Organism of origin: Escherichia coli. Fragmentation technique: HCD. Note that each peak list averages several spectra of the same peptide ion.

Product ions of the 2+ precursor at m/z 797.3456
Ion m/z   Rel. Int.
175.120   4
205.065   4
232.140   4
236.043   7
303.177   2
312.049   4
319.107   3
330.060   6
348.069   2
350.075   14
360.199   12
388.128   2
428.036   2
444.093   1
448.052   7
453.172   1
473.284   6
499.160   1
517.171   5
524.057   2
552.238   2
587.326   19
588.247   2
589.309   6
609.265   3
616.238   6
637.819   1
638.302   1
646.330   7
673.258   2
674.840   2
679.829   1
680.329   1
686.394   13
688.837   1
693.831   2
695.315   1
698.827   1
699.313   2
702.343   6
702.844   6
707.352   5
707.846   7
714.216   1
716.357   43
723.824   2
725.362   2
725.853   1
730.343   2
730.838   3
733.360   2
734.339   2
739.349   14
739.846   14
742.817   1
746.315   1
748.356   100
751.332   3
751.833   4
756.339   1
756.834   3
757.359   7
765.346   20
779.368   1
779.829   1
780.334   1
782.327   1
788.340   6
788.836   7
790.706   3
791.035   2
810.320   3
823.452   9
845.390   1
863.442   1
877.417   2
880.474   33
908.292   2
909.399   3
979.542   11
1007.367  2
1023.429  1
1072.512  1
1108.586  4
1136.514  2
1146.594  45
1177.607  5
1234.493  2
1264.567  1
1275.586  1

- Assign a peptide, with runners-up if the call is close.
  M[Oxidation]GNS[Phospho]EVGHVNLGAGR, near certain

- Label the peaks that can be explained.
  * 748.356 = parent-H3PO4++
* 880.474 = y9
* 765.346 = parent-CH4SO++
* 587.326 = y6
* 686.394 = y7
* 360.199 = y4
* 979.542 = y10
* 823.452 = y8
* 788.836 = parent-NH3++
* 646.330 = y13-H3PO4++
* 589.309 = y12-H3PO4++
* 616.238 = b6-H3PO4
* 788.340 = parent-H2O++
* 473.284 = y5
* 1177.607 = y12-H3PO4
* 517.171 = b5-H3PO4
* 232.140 = y2
* 1108.586 = y11
* 175.120 = y1
* 205.065 = b2
* 319.107 = b3
* 810.320 = b8-H3PO4
* 1007.367 = b9
* 908.292 = b8
* 674.840 = y14-H3PO4++
* 1136.514 = b11-H3PO4
* 303.177 = y3
* 388.128 = b4-H3PO4
* 723.824 = y14++
* 673.258 = b7-H3PO4
* 1234.493 = b11
* 638.302 = y12++
* 1023.429 = b10-H3PO4
* 1264.567 = b13-H3PO4
* 863.442 = y9-NH3
* 714.216 = b6
* 695.315 = y13++
* 1275.586 = y12

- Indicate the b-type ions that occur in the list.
  b2, b3, b6, b8, b9 and b11.